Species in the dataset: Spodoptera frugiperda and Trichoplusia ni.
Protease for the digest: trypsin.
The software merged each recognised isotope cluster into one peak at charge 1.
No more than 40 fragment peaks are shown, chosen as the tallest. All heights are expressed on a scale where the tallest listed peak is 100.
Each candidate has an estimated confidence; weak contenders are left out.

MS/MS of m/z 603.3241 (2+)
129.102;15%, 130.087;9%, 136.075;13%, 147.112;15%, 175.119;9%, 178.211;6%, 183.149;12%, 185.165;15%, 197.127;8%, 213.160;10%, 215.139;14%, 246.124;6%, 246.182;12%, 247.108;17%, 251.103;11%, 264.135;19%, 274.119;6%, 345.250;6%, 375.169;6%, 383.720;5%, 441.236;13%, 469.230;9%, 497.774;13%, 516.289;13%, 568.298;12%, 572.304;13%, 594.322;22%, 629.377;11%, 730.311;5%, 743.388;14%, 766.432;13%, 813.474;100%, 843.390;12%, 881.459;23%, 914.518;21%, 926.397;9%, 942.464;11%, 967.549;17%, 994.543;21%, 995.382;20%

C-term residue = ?
Lysine, K.

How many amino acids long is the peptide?
Number of residues: 10.

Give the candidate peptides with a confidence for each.
QYTPEEIVVK - secure

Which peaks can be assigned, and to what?
y1-H2O (129.102), y1-NH3 (130.087), imm. Y (136.075), y1 (147.112), internal IV-CO (185.165), internal IV (213.160), y2 (246.182), a2 (264.135), b2-H2O (274.119), y3 (345.250), b3-H2O (375.169), internal PEEI (469.230), internal PEEIV (568.298), precursor-H2O²⁺ (594.322), b6-H2O (730.311), y7 (813.474), b7-H2O (843.390), y8 (914.518), b8-H2O (942.464)

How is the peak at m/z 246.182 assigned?
The ion y2 gives the peak at m/z 246.182; it corresponds to the last 2 residues (VK), charge 1+.

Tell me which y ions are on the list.
y1, y2, y3, y7 and y8.